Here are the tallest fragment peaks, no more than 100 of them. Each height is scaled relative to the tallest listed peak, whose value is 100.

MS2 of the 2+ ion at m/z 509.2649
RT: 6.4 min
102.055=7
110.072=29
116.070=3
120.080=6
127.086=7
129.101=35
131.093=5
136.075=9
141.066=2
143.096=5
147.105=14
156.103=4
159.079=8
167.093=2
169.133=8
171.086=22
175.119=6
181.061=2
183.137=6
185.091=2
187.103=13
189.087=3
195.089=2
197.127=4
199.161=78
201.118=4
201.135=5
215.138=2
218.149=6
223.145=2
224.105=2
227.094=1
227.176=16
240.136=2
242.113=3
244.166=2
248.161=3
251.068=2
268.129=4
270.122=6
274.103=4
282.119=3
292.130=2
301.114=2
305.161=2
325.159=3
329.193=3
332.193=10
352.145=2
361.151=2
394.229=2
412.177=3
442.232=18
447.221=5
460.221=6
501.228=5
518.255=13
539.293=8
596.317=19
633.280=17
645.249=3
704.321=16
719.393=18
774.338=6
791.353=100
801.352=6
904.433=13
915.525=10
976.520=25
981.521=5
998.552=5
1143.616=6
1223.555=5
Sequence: LLSADADNAK [0.99]
Elemental formula: C42H72N12O17; Calculated monoisotopic mass: 1016.5138 Da; Precursor error: +1.4 ppm; Bonds covered: 8 of 9; Precursor neutral mass: 1016.515 Da
Peaks accounted for:
- 129.101: y1-H2O
- 218.149: y2
- 227.176: b2
- 274.103: internal-SAD
- 301.114: internal-ADN
- 332.193: y3
- 447.221: y4
- 501.228: y5-NH3
- 518.255: y5
- 633.280: y6
- 704.321: y7
- 774.338: y8-NH3
- 791.353: y8
- 904.433: y9

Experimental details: Enzyme used for proteolysis: trypsin.